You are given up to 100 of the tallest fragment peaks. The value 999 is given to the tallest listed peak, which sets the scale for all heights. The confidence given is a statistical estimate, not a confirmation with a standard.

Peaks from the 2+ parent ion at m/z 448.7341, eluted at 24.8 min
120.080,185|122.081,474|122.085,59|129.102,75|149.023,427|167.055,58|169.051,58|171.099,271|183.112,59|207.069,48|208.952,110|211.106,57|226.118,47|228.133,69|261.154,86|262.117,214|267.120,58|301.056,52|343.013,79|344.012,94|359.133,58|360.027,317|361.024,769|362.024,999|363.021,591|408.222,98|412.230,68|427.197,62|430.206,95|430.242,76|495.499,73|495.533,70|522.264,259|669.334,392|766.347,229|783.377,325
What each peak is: 120.080 imm F, 129.102 y1-18, 211.106 b2-17, 228.133 b2, 261.154 y2, 408.222 y3, 522.264 y4, 669.334 y5, 766.347 y6-17, 783.377 y6
Candidate: LNFNFNK
Reliability: 0.99
Modified residues: none
Cleavages seen: 5 of 6
From protein: Uncharacterized protein (SS50377_16232, V6LH90)
Position in protein: 343-349
Taxon: Spironucleus salmonicida
Order not fixed by the main ion series: N6-K7

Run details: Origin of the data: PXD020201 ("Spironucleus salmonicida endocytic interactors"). Origin (species): Spironucleus salmonicida. Native anti-HA co-immunoprecipitation from wild-type and HA-CHC transgenic S. salmonicida trophozoites without cross-linking; SDS-PAGE, Instant blue staining, in-gel trypsin digestion; label-free LC-MS/MS on Orbitrap Fusion Lumos; Scaffold spectral-count filtering. Sample conditions: extract: native anti-HA co-immunoprecipitation eluate. Digestion was done with trypsin. Instrument for these spectra: Orbitrap Fusion Lumos.